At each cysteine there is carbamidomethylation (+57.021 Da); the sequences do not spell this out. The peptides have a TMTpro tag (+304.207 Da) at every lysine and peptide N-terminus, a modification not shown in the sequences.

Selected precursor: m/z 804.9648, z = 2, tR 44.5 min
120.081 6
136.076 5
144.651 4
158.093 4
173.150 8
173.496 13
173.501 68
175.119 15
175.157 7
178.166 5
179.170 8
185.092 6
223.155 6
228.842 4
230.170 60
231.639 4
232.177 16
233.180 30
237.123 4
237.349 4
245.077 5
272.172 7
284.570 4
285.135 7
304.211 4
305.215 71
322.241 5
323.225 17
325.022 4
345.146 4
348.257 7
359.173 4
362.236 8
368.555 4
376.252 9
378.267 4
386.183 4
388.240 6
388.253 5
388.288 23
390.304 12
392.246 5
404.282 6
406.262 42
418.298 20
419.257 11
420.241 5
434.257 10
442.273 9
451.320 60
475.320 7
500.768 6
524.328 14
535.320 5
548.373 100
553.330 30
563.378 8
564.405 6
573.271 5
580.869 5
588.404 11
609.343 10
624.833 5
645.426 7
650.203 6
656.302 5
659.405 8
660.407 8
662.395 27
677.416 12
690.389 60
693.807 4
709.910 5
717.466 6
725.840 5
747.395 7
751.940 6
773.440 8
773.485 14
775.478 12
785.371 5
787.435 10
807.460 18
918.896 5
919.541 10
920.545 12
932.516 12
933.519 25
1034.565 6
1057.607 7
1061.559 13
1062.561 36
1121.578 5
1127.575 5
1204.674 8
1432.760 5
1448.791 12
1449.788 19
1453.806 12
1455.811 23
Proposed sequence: TFHIEEPK - 95%
Formula: C62[13C]14H119N13[15N]4O20 | Mass error: -1.1 ppm | Protein: Phosphatidylinositol glycan anchor biosynthesis, class T (Pigt, A0A8I6GIH3) | Species: Rattus norvegicus
Matched peaks: y1 +K 451.320, y2 +P 548.373, y3 +E 677.416, y5 +IE 919.541, b1 +T 406.262, b2 +F 553.330, b3 +H 690.389, b5 +IE 932.516, b6 +E 1061.559, y3-H2O 659.405, b2-H2O 535.320, a1 378.267, a3 662.395, immonium F 120.081, tag ion 305.215

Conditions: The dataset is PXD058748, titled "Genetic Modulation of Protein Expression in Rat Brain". Derived from Rattus norvegicus. Experimental condition: material: whole brain. The protein sample was treated with trypsin for digestion. Note that the data were acquired on Orbitrap Fusion with HCD fragmentation.